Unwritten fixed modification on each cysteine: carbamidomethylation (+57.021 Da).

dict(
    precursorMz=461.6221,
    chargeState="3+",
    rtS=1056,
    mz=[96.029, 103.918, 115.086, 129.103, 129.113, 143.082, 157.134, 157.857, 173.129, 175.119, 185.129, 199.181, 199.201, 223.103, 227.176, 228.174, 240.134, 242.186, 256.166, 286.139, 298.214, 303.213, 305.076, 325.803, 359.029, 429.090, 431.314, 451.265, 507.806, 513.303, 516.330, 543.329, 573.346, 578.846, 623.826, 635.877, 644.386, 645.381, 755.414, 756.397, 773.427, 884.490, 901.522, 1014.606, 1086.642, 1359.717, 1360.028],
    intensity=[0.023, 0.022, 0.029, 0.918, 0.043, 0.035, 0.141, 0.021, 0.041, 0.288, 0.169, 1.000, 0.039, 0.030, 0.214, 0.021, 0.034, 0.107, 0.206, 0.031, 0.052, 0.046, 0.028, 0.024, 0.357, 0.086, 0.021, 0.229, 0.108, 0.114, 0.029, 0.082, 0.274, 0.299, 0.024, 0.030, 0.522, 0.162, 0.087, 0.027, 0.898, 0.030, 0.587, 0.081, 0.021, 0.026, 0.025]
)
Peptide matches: {"IIAAIKEAGNVKR": "99%"}
Chemical formula: C61H111N19O17 | Calculated mass: 1381.8405 Da | Share of listed intensity explained: 73% | Backbone bonds with an ion: 10 of 12
Annotation: [(115.086, "int AA-CO"), (129.113, "R immonium"), (143.082, "int AA"), (157.134, "int IA-CO"), (175.119, "y1"), (185.129, "int IA"), (199.181, "a2"), (227.176, "b2"), (242.186, "int IK"), (256.166, "int IAA"), (298.214, "b3"), (303.213, "y2"), (451.265, "y8^2+"), (507.806, "y9^2+"), (516.330, "y4"), (543.329, "y10^2+"), (573.346, "y5"), (578.846, "y11^2+"), (644.386, "y6"), (755.414, "y7-H2O"), (756.397, "y7-NH3"), (773.427, "y7"), (884.490, "y8-NH3"), (901.522, "y8"), (1014.606, "y9")]

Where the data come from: The digestion used trypsin. How were the spectra acquired? On Q Exactive HF, using HCD.